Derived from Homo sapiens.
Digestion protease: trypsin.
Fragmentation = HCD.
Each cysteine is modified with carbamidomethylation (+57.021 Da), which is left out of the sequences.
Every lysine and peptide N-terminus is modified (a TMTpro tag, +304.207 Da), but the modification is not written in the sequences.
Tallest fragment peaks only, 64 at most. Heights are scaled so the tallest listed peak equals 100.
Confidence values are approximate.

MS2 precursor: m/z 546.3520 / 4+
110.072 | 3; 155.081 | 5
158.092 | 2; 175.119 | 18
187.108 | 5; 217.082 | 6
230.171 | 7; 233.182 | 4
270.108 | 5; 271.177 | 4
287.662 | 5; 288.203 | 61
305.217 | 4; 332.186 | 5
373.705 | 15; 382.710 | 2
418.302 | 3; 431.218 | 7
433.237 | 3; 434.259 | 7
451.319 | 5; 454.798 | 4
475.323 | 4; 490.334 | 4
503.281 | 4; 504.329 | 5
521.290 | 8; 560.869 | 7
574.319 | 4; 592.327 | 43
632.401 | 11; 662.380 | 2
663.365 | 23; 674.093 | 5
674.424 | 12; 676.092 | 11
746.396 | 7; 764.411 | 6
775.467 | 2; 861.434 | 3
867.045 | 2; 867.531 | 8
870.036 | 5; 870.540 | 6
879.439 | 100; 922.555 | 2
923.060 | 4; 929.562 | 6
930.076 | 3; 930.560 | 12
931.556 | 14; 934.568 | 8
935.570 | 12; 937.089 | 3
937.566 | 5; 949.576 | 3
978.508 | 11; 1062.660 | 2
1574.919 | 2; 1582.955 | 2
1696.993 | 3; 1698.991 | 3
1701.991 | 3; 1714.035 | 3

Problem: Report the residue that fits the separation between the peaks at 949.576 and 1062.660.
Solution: Delta = 113.084; match: leucine or isoleucine (L/I) (residue mass 113.084).

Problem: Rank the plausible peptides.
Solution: GKNVLINKDIR
Confidence: 99%

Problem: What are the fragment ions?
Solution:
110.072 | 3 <?>; 155.081 | 5 <?>
158.092 | 2 <y1-NH3>; 175.119 | 18 <y1>
187.108 | 5 <?>; 217.082 | 6 <?>
230.171 | 7 <?>; 233.182 | 4 <?>
270.108 | 5 <?>; 271.177 | 4 <y2-NH3>
287.662 | 5 <?>; 288.203 | 61 <y2>
305.217 | 4 <?>; 332.186 | 5 <?>
373.705 | 15 <?>; 382.710 | 2 <?>
418.302 | 3 <?>; 431.218 | 7 <?>
433.237 | 3 <?>; 434.259 | 7 <?>
451.319 | 5 <?>; 454.798 | 4 <b3++>
475.323 | 4 <?>; 490.334 | 4 <?>
503.281 | 4 <?>; 504.329 | 5 <b4++>
521.290 | 8 <?>; 560.869 | 7 <b5++>
574.319 | 4 <?>; 592.327 | 43 <?>
632.401 | 11 <b9+++>; 662.380 | 2 <internal NKD>
663.365 | 23 <?>; 674.093 | 5 <?>
674.424 | 12 <?>; 676.092 | 11 <?>
746.396 | 7 <?>; 764.411 | 6 <?>
775.467 | 2 <internal INKD>; 861.434 | 3 <?>
867.045 | 2 <?>; 867.531 | 8 <?>
870.036 | 5 <?>; 870.540 | 6 <?>
879.439 | 100 <?>; 922.555 | 2 <?>
923.060 | 4 <?>; 929.562 | 6 <?>
930.076 | 3 <?>; 930.560 | 12 <?>
931.556 | 14 <y5-H2O>; 934.568 | 8 <?>
935.570 | 12 <?>; 937.089 | 3 <?>
937.566 | 5 <?>; 949.576 | 3 <y5>
978.508 | 11 <?>; 1062.660 | 2 <y6>
1574.919 | 2 <?>; 1582.955 | 2 <?>
1696.993 | 3 <?>; 1698.991 | 3 <?>
1701.991 | 3 <?>; 1714.035 | 3 <?>